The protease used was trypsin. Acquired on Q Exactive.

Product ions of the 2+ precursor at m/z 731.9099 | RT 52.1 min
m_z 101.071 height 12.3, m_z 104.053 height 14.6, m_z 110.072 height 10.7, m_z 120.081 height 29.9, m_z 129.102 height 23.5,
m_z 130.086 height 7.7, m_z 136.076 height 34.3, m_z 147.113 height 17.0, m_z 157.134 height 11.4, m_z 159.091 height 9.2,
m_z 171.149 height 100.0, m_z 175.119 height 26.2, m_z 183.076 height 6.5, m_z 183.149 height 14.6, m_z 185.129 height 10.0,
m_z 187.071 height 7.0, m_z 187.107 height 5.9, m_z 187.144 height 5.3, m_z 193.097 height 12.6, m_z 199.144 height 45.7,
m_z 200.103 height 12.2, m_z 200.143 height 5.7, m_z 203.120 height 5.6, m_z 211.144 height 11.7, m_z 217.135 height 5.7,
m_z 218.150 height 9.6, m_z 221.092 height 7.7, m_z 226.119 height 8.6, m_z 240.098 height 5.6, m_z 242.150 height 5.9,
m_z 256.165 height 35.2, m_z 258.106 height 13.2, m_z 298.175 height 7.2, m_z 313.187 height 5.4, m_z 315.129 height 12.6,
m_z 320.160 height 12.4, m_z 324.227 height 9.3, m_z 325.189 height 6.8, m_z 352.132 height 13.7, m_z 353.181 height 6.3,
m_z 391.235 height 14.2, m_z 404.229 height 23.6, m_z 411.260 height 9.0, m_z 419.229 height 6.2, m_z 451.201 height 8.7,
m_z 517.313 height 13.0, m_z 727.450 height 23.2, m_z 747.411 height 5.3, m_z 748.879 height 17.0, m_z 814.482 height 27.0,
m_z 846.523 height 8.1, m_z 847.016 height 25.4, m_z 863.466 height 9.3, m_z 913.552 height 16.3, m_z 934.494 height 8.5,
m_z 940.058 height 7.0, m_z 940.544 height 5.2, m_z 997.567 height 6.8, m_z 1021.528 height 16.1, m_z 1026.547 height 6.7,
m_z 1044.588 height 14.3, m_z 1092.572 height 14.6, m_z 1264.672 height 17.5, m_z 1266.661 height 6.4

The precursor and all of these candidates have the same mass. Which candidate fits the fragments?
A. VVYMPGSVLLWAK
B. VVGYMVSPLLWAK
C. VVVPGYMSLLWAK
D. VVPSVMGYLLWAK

Final answer: B, VVGYMVSPLLWAK. Matched b and y ions stand at 6 for A, 12 for B, 6 for C and 6 for D.

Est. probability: 99%
Assignments: a2 = 171.149; b2 = 199.144; b3 = 256.165; imm. Y = 136.076; y7 = 814.482; y3 = 404.229; y1-H2O = 129.102; y6 = 727.450; y11 = 1264.672; y1 = 147.113; y8 = 913.552; internal PL-CO = 183.149; imm. M = 104.053; y9 = 1044.588; a4 = 391.235; internal GYM = 352.132; y4 = 517.313; internal GY-CO = 193.097; internal VGY = 320.160; internal PL = 211.144; y2 = 218.150; internal PLL = 324.227; imm. W = 159.091; internal SPLL = 411.260; internal VGYM = 451.201; y1-NH3 = 130.086; internal GY = 221.092; internal SPL = 298.175; b4 = 419.229; internal VS = 187.107